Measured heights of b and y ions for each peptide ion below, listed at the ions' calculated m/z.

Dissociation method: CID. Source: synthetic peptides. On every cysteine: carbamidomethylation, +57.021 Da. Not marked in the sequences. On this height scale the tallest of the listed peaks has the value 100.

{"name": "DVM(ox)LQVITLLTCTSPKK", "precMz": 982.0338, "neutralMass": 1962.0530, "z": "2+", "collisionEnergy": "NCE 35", "mass": [362.138, 372.261, 459.293, 467.755, 475.222, 524.297, 560.340, 603.281, 631.363, 702.349, 720.371, 801.468, 815.433, 821.419, 874.986, 908.981, 916.481, 924.520, 934.503, 1029.565, 1047.587, 1142.649, 1148.634, 1243.697, 1261.718, 1360.787, 1403.727, 1488.845, 1504.775, 1591.807, 1601.929, 1688.860, 1816.955, 1848.033], "rel": [16, 10, 9, 6, 12, 4, 9, 14, 10, 36, 16, 12, 32, 53, 38, 21, 24, 53, 72, 8, 34, 27, 72, 18, 100, 73, 8, 23, 3, 5, 11, 2, 12, 1], "label": ["b3", "y3", "y4", "y8^2", "b4", "y9^2", "y5", "b5", "y11^2", "b6", "y6", "y14^2", "b7", "y7", "y15^2", "b16^2", "b8", "y16^2", "y8", "b9", "y9", "b10", "y10", "b11", "y11", "y12", "b12", "y13", "b13", "b14", "y14", "b15", "b16", "y16"]}

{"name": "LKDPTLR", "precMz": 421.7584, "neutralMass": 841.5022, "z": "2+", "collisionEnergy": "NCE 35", "mass": [175.119, 242.186, 288.203, 301.169, 357.213, 365.216, 389.251, 454.266, 486.303, 555.314, 601.330, 668.398, 729.425], "rel": [1, 26, 1, 1, 24, 19, 1, 1, 58, 1, 100, 1, 2], "label": ["y1", "b2", "y2", "y5^2", "b3", "y6^2", "y3", "b4", "y4", "b5", "y5", "b6", "y6"]}

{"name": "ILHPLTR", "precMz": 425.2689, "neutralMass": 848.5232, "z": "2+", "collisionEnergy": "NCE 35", "mass": [175.119, 227.175, 231.147, 243.655, 276.167, 312.185, 364.234, 368.727, 389.251, 461.287, 486.303, 574.371, 623.362, 675.419, 736.446], "rel": [4, 3, 1, 3, 1, 100, 40, 8, 2, 1, 73, 1, 25, 1, 1], "label": ["y1", "b2", "b4^2", "y4^2", "y2", "y5^2", "b3", "y6^2", "y3", "b4", "y4", "b5", "y5", "b6", "y6"]}

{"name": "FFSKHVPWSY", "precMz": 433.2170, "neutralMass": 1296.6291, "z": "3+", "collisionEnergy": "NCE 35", "mass": [182.081, 269.113, 295.144, 324.169, 373.703, 382.176, 394.690, 422.229, 455.193, 458.737, 502.253, 510.271, 515.269, 552.245, 558.785, 575.788, 647.330, 651.314, 746.398, 788.373, 843.451, 1150.568], "rel": [33, 9, 7, 1, 8, 1, 1, 1, 1, 1, 16, 1, 14, 5, 100, 17, 1, 1, 2, 1, 1, 1], "label": ["y1", "y2", "b2", "b5^2", "b6^2", "b3", "y6^2", "b7^2", "y3", "y7^2", "y8^2", "b4", "b8^2", "y4", "b9^2", "y9^2", "b5", "y5", "b6", "y6", "b7", "y9"]}

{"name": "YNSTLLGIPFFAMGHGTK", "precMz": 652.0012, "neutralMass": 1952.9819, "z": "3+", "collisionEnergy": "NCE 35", "mass": [248.160, 250.135, 278.114, 305.182, 315.655, 351.174, 365.146, 424.708, 442.241, 466.193, 498.242, 499.262, 546.768, 579.277, 603.310, 630.303, 631.821, 688.363, 692.361, 701.340, 744.905, 749.383, 795.429, 825.411, 838.945, 848.408, 853.922, 862.467, 895.967, 904.445, 959.520, 995.477, 1092.530, 1106.588, 1253.656, 1262.635, 1676.883], "rel": [1, 2, 18, 1, 1, 1, 5, 2, 2, 2, 5, 6, 17, 8, 6, 13, 60, 43, 7, 6, 37, 3, 28, 2, 100, 8, 1, 3, 7, 2, 1, 1, 9, 1, 1, 1, 1], "label": ["y2", "y5^2", "b2", "y3", "y6^2", "y7^2", "b3", "y8^2", "y4", "b4", "y9^2", "y5", "y10^2", "b5", "y11^2", "y6", "y12^2", "y13^2", "b6", "y7", "y14^2", "b7", "y15^2", "b15^2", "y16^2", "y8", "b16^2", "b8", "y17^2", "b17^2", "b9", "y9", "y10", "b10", "b11", "y12", "y16"]}

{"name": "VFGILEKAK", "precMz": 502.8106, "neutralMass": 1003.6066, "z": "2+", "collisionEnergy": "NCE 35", "mass": [147.113, 218.150, 247.144, 304.166, 346.245, 351.231, 379.742, 394.239, 417.250, 429.758, 453.276, 475.287, 530.334, 588.372, 659.376, 701.456, 758.477, 787.471, 858.508, 905.545], "rel": [1, 3, 20, 17, 9, 1, 19, 1, 8, 2, 53, 15, 3, 48, 6, 9, 100, 2, 7, 7], "label": ["y1", "y2", "b2", "b3", "y3", "y6^2", "y7^2", "b7^2", "b4", "b8^2", "y8^2", "y4", "b5", "y5", "b6", "y6", "y7", "b7", "b8", "y8"]}

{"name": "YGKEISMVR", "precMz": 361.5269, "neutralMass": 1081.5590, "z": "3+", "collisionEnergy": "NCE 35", "mass": [175.097, 175.119, 203.118, 221.092, 239.618, 246.634, 274.187, 296.160, 303.176, 339.676, 349.187, 367.697, 405.197, 405.228, 431.744, 454.731, 460.255, 478.230, 492.260, 591.314, 605.344, 678.346, 734.387, 809.386], "rel": [7, 7, 8, 3, 4, 25, 78, 11, 6, 33, 8, 5, 75, 75, 13, 3, 100, 15, 58, 14, 3, 7, 4, 1], "label": ["b3^2", "y1", "y3^2", "b2", "b4^2", "y4^2", "y2", "b5^2", "y5^2", "b6^2", "b3", "y6^2", "b7^2", "y3", "y7^2", "b8^2", "y8^2", "b4", "y4", "b5", "y5", "b6", "y6", "b7"]}

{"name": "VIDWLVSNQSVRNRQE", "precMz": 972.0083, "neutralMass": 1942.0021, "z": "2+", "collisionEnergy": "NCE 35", "mass": [276.119, 328.187, 432.220, 514.266, 546.263, 565.787, 609.303, 627.350, 658.837, 699.380, 702.364, 715.379, 726.419, 756.402, 801.433, 808.419, 813.451, 834.452, 865.932, 888.465, 898.482, 922.474, 927.493, 1016.523, 1055.552, 1130.566, 1142.584, 1217.598, 1241.652, 1316.667, 1397.754, 1429.751, 1511.797, 1615.830, 1667.898, 1730.857, 1795.956], "rel": [1, 1, 1, 3, 3, 1, 2, 2, 1, 1, 1, 1, 2, 1, 1, 100, 1, 7, 3, 1, 9, 1, 1, 1, 1, 1, 1, 1, 1, 1, 2, 1, 1, 1, 1, 1, 1], "label": ["y2", "b3", "y3", "b4", "y4", "y9^2", "y10^2", "b5", "y11^2", "b12^2", "y5", "y12^2", "b6", "b13^2", "y6", "y13^2", "b7", "b14^2", "y14^2", "y7", "b15^2", "y15^2", "b8", "y8", "b9", "y9", "b10", "y10", "b11", "y11", "b12", "y12", "b13", "y13", "b14", "y14", "b15"]}

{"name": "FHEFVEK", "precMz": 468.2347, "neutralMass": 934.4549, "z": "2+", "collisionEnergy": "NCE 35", "mass": [147.113, 276.155, 281.126, 285.135, 326.171, 330.661, 375.224, 394.701, 395.182, 414.177, 522.292, 561.246, 651.335, 660.314, 788.394, 789.357], "rel": [5, 6, 1, 64, 3, 1, 3, 100, 100, 12, 16, 4, 98, 16, 8, 22], "label": ["y1", "y2", "b4^2", "b2", "y5^2", "b5^2", "y3", "y6^2", "b6^2", "b3", "y4", "b4", "y5", "b5", "y6", "b6"]}